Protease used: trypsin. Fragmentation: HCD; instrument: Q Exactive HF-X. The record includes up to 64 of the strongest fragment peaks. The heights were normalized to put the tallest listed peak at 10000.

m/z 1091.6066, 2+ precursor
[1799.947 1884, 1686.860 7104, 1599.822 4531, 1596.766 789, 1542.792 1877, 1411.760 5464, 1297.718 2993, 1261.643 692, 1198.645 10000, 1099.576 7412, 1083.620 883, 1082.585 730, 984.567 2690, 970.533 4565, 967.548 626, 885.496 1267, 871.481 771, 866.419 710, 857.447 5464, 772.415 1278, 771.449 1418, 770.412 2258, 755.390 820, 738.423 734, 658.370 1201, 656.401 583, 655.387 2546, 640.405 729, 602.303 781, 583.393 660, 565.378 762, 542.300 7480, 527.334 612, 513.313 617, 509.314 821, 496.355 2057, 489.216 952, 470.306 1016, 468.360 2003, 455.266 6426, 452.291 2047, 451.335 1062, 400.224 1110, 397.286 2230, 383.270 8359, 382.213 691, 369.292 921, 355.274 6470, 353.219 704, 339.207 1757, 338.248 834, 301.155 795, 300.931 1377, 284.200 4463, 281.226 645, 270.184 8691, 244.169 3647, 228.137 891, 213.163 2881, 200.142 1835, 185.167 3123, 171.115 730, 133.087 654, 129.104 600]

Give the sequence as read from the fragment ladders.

The neutral mass calculated from the precursor m/z 1091.6066 and charge 2+ is 2181.199 Da.

y ladder, starting at 19.018 for water plus a proton, read from the C-terminus:
y2 244.169: +225.151 = a gap that fits K + P (order open)
y4 455.266: +211.097 = a gap that fits N + P (order open)
y5 542.300: +87.034 = S
y6 655.387: +113.087 = L/I
y7 770.412: +115.025 = D
y8 857.447: +87.035 = S
y9 970.533: +113.086 = L/I
y10 1099.576: +129.043 = E
y11 1198.645: +99.069 = V
y12 1297.718: +99.073 = V
y13 1411.760: +114.042 = N
y14 1542.792: +131.032 = M
y15 1599.822: +57.030 = G
y16 1686.860: +87.038 = S
y17 1799.947: +113.087 = L/I
From the final y ion to the whole peptide (MH+): 382.26 = residues left unassigned

b series, read from the N-terminus, beginning at a proton (1.007):
b2 213.163: +212.156 = a gap that fits L/I + V (order open)
b3 270.184: +57.021 = G
b4 383.270: +113.086 = L/I
b5 496.355: +113.085 = L/I
b6 583.393: +87.038 = S
b7 640.405: +57.012 = G
b8 771.449: +131.044 = M
b9 885.496: +114.047 = N
b10 984.567: +99.071 = V

Together the steps give (212.156 Da)GLLSGMNVVELSDLS(211.097 Da)(225.151 Da), with each open stretch written as its mass. L stands for leucine or isoleucine, which have the same mass.

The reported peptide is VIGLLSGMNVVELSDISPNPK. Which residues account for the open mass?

212.156: VI, 212.152 by calculation
211.097: PN, 211.096 by calculation
225.151: PK, 225.148 by calculation
Peptide mass: 2181.172 Da (calculated).

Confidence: 0.99
Fragment matches: 1198.65 [y11], 270.18 [b3], 383.27 [b4], 542.30 [y5], 1099.58 [y10], 1686.86 [y16], 355.27 [a4], 455.27 [y4], 857.45 [y8], 1411.76 [y13], 970.53 [y9], 1599.82 [y15], 284.20 [IGL internal], 244.17 [y2], 185.17 [a2], 1297.72 [y12], 213.16 [b2], 984.57 [b10], 655.39 [y6], 770.41 [y7], 397.29 [IGLL internal], 496.36 [b5], 468.36 [a5], 1799.95 [y17], 1542.79 [y14], 771.45 [b8], 885.50 [b9], 565.38 [b6-H2O], 171.12 [IG internal], 640.41 [b7], 583.39 [b6], 967.55 [b10-NH3], 129.10 [y1-H2O]